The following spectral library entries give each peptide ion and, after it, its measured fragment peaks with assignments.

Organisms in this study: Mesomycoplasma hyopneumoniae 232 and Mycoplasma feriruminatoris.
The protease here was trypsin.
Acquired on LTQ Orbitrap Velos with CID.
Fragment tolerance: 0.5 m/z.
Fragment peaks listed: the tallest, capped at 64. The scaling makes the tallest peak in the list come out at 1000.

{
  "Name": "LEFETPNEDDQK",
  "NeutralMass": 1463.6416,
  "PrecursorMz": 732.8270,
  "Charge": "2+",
  "mzs": [243.1, 275.1, 277.1, 323.2, 341.1, 378.1, 390.2, 456.3, 464.8, 473.5, 474.3, 489.3, 491.3, 505.3, 519.3, 520.3, 562.2, 571.3, 585.4, 594.0, 602.6, 603.3, 611.9, 618.5, 620.3, 634.4, 650.7, 667.5, 668.3, 669.0, 675.5, 681.3, 683.5, 688.3, 689.4, 697.4, 698.4, 699.5, 700.5, 748.2, 827.3, 828.4, 845.4, 846.4, 854.6, 904.1, 946.4, 947.4, 948.3, 985.6, 1041.4, 1057.4, 1075.4, 1076.5, 1123.5, 1124.5, 1125.6, 1170.6, 1171.6, 1172.6, 1190.4, 1222.5, 1223.5, 1238.6],
  "intensities": [89, 36, 87, 41, 46, 62, 98, 36, 56, 65, 48, 51, 37, 48, 84, 45, 36, 37, 42, 45, 333, 112, 216, 49, 118, 57, 46, 41, 50, 51, 49, 36, 40, 52, 73, 41, 40, 57, 45, 63, 36, 52, 1000, 347, 128, 56, 549, 164, 36, 130, 51, 72, 148, 59, 216, 117, 39, 65, 43, 41, 52, 221, 106, 42],
  "ann": ["b2", "y2", "", "", "", "", "y3 or b3", "", "", "", "", "", "a4", "y4", "b4", "", "", "", "", "", "", "", "y10²⁺", "", "b5", "y5", "", "", "", "", "", "", "", "", "", "", "", "", "", "y6", "y7-H2O", "y7-NH3", "y7", "y7 iso1", "", "", "y8", "y8 iso1", "", "", "", "", "y9 or b9", "", "", "", "", "", "", "", "b10", "y10", "y10 iso1", ""]
}
Match probability: 0.99